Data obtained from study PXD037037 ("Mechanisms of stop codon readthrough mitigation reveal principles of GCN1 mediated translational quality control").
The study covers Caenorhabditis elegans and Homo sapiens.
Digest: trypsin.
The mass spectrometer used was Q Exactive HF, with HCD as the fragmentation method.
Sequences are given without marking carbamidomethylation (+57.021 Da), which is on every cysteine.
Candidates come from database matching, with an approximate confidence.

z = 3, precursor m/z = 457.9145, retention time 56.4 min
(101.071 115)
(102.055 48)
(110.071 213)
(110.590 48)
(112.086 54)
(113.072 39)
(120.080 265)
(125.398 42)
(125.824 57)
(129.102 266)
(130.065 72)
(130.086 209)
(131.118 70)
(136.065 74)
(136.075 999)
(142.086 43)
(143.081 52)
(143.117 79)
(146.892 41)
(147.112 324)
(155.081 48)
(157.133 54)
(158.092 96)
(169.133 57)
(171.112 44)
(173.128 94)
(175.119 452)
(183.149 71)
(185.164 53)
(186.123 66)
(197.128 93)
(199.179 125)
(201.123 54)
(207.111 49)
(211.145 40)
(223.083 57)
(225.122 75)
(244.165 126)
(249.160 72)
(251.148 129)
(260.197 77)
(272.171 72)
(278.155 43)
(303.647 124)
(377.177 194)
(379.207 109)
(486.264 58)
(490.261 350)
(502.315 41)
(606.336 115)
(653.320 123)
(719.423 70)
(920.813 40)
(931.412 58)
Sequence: LHQINIYLSDR, probability 99%
PTMs: none
Monoisotopic mass: 1370.7306 Da
Cleavages seen: 7 of 10
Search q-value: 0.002
Protein match: Polypeptide N-acetylgalactosaminyltransferase 12 (GALNT12, Q8IXK2)
Observed mass: 1370.722 Da
Annotation: 101.071 (immonium Q) | 110.071 (immonium H) | 112.086 (immonium R-NH3) | 136.075 (immonium Y) | 158.092 (y1-NH3) | 173.128 (int(LS-CO)) | 175.119 (y1) | 201.123 (int(LS)) | 251.148 (b2) | 377.177 (y3) | 379.207 (b3) | 490.261 (y4) | 606.336 (b5) | 653.320 (y5) | 719.423 (b6)